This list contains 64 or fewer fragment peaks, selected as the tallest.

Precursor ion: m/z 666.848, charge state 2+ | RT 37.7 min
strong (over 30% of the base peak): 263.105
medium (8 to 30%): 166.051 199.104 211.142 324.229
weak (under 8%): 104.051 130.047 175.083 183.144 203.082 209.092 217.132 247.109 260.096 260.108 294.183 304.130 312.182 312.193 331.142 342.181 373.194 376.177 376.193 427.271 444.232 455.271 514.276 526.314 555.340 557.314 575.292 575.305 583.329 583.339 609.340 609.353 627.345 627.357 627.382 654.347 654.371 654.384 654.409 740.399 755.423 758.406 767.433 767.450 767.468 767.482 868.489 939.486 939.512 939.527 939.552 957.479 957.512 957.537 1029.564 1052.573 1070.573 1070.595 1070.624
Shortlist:
  MATPLLMQALPM(ox) [99%]
Formula: C58H101N13O16S3 | Bonds covered: 8 of 11 | Measured neutral mass: 1331.681 Da
Interpreted peaks:
m/z 104.051: imm(M)
m/z 166.051: y1+
m/z 175.083: a2+
m/z 199.104: y2-CH4SO+
m/z 203.082: b2+
m/z 211.142: int PL
m/z 260.108: int MQ
m/z 263.105: y2+
m/z 304.130: b3+
m/z 312.193: y3-CH4SO+
m/z 324.229: int PLL
m/z 331.142: int MQA
m/z 373.194: int LMQ
m/z 376.193: y3+
m/z 444.232: int LMQA
m/z 455.271: int PLLM
m/z 514.276: b5+
m/z 575.292: y5+
m/z 583.329: int PLLMQ
m/z 609.340: b6-H2O+
m/z 627.357: b6+
m/z 654.371: int PLLMQA
m/z 740.399: b7-H2O+
m/z 755.423: y7-CH4SO+
m/z 758.406: b7+
m/z 868.489: y8-CH4SO+
m/z 939.486: b9-H2O+
m/z 957.479: b9+
m/z 1029.564: y9+
m/z 1052.573: b10-H2O+
m/z 1070.573: b10+

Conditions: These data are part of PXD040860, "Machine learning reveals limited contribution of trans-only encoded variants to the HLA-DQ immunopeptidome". This sample is of Homo sapiens origin. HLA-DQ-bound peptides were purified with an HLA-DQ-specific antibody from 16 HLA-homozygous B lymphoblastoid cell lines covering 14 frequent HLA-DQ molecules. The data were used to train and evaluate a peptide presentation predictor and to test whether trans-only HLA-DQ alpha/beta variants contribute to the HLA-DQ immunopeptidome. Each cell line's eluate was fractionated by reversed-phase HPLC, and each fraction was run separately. No enzymatic digestion preceded the measurement of these peptides. Acquired on TripleTOF 5600.